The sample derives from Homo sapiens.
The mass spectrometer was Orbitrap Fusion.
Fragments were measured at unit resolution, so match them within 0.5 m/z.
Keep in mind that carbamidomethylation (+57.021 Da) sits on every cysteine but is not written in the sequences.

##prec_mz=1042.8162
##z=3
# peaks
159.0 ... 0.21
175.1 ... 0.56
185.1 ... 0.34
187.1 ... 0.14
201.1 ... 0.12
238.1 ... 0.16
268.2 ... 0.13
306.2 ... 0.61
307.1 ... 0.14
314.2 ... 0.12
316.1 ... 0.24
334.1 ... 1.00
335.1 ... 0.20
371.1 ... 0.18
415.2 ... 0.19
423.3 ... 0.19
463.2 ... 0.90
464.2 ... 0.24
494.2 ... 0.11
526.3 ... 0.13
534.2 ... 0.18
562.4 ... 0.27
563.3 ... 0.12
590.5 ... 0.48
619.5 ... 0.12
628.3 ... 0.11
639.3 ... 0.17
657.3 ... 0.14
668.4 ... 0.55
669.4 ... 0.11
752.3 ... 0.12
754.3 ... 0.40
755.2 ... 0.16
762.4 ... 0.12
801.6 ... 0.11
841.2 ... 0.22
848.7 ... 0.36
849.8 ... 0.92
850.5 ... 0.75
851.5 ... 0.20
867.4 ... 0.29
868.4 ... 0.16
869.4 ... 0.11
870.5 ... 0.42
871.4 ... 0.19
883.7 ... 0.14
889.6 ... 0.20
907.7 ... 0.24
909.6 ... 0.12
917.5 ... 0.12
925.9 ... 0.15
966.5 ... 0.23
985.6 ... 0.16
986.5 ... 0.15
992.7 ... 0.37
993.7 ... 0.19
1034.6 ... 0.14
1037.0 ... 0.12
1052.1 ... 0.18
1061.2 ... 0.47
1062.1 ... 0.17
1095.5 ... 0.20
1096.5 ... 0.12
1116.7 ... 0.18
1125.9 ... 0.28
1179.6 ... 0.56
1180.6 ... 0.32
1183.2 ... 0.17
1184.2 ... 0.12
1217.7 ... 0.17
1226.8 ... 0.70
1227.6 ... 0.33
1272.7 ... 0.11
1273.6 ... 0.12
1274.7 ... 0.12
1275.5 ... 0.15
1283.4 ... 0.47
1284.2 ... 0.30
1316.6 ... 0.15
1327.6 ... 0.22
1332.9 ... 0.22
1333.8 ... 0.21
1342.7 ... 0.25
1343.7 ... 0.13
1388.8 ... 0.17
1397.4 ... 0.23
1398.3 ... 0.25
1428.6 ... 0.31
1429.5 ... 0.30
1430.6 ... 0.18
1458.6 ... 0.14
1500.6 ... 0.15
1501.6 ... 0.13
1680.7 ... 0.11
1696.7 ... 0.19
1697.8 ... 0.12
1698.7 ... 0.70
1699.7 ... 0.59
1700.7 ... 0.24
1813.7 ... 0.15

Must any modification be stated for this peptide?
Yes. To report: a heavy SILAC label on R27.

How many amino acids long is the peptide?
It contains 27 residues.

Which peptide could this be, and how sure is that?
FWEVISDEHGIDPTGTYHGDSDLQLER(+10.01)
Assignment confidence: 99%

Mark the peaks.
185.1: y(1), 314.2: y(2), 668.4: y(5), 870.5: y(7), 985.6: y(8), 1179.6: y(10), 590.5: y(10)²⁺, 1342.7: y(11), 1500.6: y(13), 801.6: y(14)²⁺, 1698.7: y(15), 849.8: y(15)²⁺, 1813.7: y(16), 907.7: y(16)²⁺, 992.7: y(18)²⁺, 1061.2: y(19)²⁺, 1183.2: y(21)²⁺, 1226.8: y(22)²⁺, 1283.4: y(23)²⁺, 1332.9: y(24)²⁺, 1397.4: y(25)²⁺, 334.1: b(2), 463.2: b(3), 562.4: b(4), 762.4: b(6), 1428.6: b(12), 1052.1: y(19)-H2O²⁺, 1116.7: y(20)-H2O²⁺, 1217.7: y(22)-H2O²⁺, 316.1: b(2)-H2O, 754.3: b(13)-H2O²⁺, 1398.3: b(25)-H2O²⁺, 306.2: a(2), 657.3: b(11)²⁺ or b(5)-H2O, 1037.0: p-H2O³⁺, 159.0: W immonium, 464.2: b(3)+i, 563.3: b(4)+i, 669.4: y(5)+i, 871.4: y(7)+i, 1180.6: y(10)+i, 1343.7: y(11)+i, 1429.5: b(12)+i, 1501.6: y(13)+i, 1699.7: y(15)+i